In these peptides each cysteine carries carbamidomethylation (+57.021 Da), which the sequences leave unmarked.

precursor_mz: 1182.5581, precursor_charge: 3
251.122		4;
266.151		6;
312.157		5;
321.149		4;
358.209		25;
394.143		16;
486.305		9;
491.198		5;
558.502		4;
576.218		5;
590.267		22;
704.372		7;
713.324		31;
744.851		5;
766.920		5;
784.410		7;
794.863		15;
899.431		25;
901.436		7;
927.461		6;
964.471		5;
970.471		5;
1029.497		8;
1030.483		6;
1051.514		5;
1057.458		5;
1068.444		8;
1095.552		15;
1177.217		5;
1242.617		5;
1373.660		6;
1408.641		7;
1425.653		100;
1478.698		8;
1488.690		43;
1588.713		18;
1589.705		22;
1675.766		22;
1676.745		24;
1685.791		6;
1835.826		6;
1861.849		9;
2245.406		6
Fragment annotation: y12+ at 1425.653, b13+ at 1488.690, y12++ at 713.324, y3+ at 358.209, y14+ at 1675.766, y13+ iso1 at 1589.705, b5+ at 590.267, y13+ at 1588.713, b3+ at 394.143, y13++ at 794.863, y16+ at 1861.849, y4+ at 486.305, y18++ at 1029.497, y26++ at 1478.698, y6+ at 704.372, y12-NH3+ at 1408.641, b12+ at 1373.660, b17-NH3++ at 927.461, b13++ at 744.851, b11+ at 1242.617, y28+++ at 1051.514, b18-H2O++ at 970.471, y8+ at 964.471, int. DPV at 312.157, b4+ at 491.198, a2+ at 251.122
Ranked matches:
1. MFDPVPVKQEAMDPVSVSYPSNYMESMKPNK: fairly confident, 90%
Theoretical neutral mass: 3544.6387 Da; Error: +3.9 ppm; Bonds covered: 14 of 30; Protein match: Krueppel-like factor 3 (KLF3, P57682); Location: 3-33; Species: Homo sapiens; Observed mass: 3544.652 Da; Order not fixed by the main ion series: M1-D3, P6-A11, P14-V15, S16-V17, P20-Y23, M24-E25, S26-M27, P29-K31

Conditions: Source organism: Homo sapiens. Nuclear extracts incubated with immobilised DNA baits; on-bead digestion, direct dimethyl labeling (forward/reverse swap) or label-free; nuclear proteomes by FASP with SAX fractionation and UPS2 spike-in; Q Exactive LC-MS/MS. Experimental condition: treatment: SP1 motif DNA; method: label-free; reduction/alkylation: TCEP and MMTS. MS/MS fragmentation: HCD.